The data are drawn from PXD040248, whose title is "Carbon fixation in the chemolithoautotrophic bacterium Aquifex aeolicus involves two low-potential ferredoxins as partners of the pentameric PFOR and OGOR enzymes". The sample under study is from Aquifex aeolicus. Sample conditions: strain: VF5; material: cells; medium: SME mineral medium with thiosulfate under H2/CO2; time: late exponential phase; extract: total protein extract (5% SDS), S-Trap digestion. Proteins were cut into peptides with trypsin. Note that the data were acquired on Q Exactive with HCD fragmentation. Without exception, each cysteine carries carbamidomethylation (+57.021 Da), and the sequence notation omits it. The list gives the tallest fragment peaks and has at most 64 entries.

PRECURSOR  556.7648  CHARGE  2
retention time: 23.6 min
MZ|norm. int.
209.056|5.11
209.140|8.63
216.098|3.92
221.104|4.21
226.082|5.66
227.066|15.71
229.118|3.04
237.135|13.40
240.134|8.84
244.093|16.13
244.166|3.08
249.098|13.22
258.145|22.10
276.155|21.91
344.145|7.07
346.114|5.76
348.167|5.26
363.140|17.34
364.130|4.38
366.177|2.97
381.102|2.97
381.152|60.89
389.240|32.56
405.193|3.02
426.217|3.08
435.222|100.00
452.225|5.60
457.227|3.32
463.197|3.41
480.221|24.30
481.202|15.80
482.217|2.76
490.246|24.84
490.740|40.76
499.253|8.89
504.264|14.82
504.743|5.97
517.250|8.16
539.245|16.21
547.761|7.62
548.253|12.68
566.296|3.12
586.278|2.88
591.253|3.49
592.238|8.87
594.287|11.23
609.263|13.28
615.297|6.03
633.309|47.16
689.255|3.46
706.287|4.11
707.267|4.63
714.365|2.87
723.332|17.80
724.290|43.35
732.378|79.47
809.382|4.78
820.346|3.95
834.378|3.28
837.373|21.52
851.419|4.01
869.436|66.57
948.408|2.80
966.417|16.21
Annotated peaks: y2 = 276.16; y3 = 389.24; y4 = 504.26; y5 = 633.31; y6 = 732.38; y7 = 869.44; y7++ = 435.22; y8++ = 499.25; b2 = 244.09; b3 = 381.15; b4 = 480.22; b5 = 609.26; b6 = 724.29; b7 = 837.37; b8 = 966.42; y2-H2O = 258.15; y5-H2O = 615.30; y6-H2O = 714.37; y7-H2O = 851.42; y7-H2O++ = 426.22; y8-H2O++ = 490.25; y8-NH3++ = 490.74; b2-H2O = 226.08; b2-NH3 = 227.07; b3-H2O = 363.14; b4-NH3 = 463.20; b5-H2O = 591.25; b5-NH3 = 592.24; b6-NH3 = 707.27; b7-NH3 = 820.35; b8-H2O = 948.41; a2 = 216.10; a4 = 452.23; a7 = 809.38; p-H2O++ = 547.76; p-NH3++ = 548.25; int. HV-CO = 209.14; int. VE = 229.12; int. HV = 237.14; int. VED = 344.15; int. HVE-H2O = 348.17; int. HVE = 366.18; int. VEDL = 457.23; int. HVED = 481.20
Suggested sequence: DQHVEDLEK
How sure: 0.99
Calculated mass: 1111.5146 Da; Precursor mass error: +0.4 ppm; Bond coverage: 8 of 8; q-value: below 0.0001; Protein match: Carbon monoxide dehydrogenase (aq_1192, O67252); Location: 167-175; Order not fixed by the main ion series: none